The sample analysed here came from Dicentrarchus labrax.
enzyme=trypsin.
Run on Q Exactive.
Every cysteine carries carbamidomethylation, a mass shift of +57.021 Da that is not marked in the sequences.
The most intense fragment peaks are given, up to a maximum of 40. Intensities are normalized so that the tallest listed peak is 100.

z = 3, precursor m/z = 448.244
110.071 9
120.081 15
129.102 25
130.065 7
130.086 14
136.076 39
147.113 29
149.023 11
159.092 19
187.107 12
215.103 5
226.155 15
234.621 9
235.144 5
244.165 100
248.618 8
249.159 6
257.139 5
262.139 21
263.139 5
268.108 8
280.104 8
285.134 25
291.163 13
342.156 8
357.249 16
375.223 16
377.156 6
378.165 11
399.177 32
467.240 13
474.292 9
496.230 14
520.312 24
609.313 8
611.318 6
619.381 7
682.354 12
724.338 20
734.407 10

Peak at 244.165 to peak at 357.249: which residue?
The separation is 113.084, consistent with leucine or isoleucine (L/I) at residue mass 113.084.

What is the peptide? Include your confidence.
FHGGPLDVYLPK (prob. 99%)

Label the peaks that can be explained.
110.071 is imm. H, 120.081 is imm. F, 129.102 is y1-H2O, 130.086 is y1-NH3, 136.076 is imm. Y, 147.113 is y1, 187.107 is internal DV-CO, 215.103 is internal DV, 226.155 is y2-H2O, 235.144 is internal VY-CO, 244.165 is y2, 248.618 is b5++, 257.139 is a2, 263.139 is internal VY, 285.134 is b2, 342.156 is b3, 357.249 is y3, 378.165 is internal DVY, 399.177 is b4, 496.230 is b5, 520.312 is y4, 609.313 is b6, 619.381 is y5, 724.338 is b7, 734.407 is y6

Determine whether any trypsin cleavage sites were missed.
Count: 0.

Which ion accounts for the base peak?
mz=244.165; ion=y2; description=the last 2 residues (PK), charge 1+